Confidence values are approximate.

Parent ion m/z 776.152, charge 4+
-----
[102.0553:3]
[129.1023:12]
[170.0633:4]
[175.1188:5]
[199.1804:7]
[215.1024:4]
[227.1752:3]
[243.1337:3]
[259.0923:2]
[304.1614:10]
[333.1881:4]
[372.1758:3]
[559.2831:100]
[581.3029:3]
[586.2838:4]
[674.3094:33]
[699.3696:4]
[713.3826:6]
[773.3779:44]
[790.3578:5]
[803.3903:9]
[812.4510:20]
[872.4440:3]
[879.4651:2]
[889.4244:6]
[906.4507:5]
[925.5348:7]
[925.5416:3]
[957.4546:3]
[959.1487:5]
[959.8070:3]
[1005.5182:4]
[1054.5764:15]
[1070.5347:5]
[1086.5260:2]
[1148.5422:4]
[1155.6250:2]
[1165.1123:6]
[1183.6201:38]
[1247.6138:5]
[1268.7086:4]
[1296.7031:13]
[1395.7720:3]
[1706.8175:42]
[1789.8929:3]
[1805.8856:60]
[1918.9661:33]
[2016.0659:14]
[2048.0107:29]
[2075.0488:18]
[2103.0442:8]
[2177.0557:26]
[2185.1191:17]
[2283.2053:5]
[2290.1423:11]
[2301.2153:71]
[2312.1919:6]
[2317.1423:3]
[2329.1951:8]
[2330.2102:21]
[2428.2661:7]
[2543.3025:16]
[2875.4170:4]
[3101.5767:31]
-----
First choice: no reliable match

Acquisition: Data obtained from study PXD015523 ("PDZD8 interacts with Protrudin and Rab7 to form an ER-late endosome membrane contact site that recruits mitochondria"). Species of origin: Homo sapiens. DSP-crosslinked HCT116 lysates; antibody pull-down on protein G magnetic beads, on-column trypsin digestion, C18 StageTips; 50 cm PepMap column, 140 min gradient, Q Exactive Plus, data-dependent top-10 HCD; MaxQuant/Andromeda peak lists. Recorded for this sample: strain: HCT116; material: cells; treatment: DSP crosslinking; extract: immunoprecipitation, on-bead tryptic digest. Proteins were subjected to digestion with trypsin. Source instrument: Q Exactive Plus. The software merged each recognised isotope cluster into one peak at charge 1.